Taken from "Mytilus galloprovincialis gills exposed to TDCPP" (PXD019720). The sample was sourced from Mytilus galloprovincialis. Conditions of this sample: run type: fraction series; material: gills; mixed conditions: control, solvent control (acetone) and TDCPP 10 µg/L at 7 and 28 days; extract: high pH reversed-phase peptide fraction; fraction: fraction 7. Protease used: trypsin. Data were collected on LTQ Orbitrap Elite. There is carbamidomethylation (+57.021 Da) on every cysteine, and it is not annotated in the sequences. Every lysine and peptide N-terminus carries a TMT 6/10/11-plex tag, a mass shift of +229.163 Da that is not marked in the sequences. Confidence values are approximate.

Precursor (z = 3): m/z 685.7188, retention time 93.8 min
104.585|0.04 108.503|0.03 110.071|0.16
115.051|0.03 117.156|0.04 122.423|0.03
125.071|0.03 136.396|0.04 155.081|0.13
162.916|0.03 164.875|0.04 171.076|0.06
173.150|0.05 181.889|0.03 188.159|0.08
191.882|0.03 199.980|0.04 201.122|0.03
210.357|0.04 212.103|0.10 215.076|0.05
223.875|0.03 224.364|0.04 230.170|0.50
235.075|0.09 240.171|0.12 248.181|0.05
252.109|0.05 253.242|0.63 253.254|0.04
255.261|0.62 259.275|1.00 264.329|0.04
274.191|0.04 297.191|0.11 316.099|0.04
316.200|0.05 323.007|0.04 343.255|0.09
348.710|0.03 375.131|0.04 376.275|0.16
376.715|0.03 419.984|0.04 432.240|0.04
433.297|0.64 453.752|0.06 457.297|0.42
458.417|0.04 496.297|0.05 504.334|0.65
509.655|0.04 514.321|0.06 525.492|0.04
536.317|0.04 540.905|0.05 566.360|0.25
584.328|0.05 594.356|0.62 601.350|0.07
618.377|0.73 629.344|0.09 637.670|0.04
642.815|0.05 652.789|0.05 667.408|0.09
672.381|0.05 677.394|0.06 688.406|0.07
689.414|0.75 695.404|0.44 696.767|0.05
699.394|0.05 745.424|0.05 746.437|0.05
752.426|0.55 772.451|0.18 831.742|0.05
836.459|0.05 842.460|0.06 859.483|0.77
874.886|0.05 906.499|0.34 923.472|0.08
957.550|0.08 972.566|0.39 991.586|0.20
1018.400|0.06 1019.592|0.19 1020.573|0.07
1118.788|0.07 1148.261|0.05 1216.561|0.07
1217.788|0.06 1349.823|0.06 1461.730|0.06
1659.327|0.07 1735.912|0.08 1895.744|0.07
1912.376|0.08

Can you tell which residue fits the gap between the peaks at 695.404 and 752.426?
gap=57.022; residue=glycine (G); residue mass=57.021

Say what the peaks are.
110.071 is imm. H; 155.081 is int. GP; 201.122 is int. LS; 212.103 is int. GPG; 230.170 is cleaved tag; 235.075 is int. SM[Oxidation]; 252.109 is int. NH; 343.255 is b1; 376.275 is y1; 376.715 is b5(2+); 433.297 is y2; 453.752 is b7(2+); 457.297 is b2; 504.334 is y3; 566.360 is a3; 594.356 is b3; 601.350 is y4-NH3; 618.377 is y4; 667.408 is a4; 672.381 is y5-NH3; 677.394 is b4-H2O; 689.414 is y5; 695.404 is b4; 752.426 is b5; 772.451 is y6-CH4SO; 859.483 is y7-CH4SO; 906.499 is b7; 972.566 is y8-CH4SO; 991.586 is a8; 1019.592 is b8

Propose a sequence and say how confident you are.
- LNHTGPGILSM[Oxidation]ANAGK: secure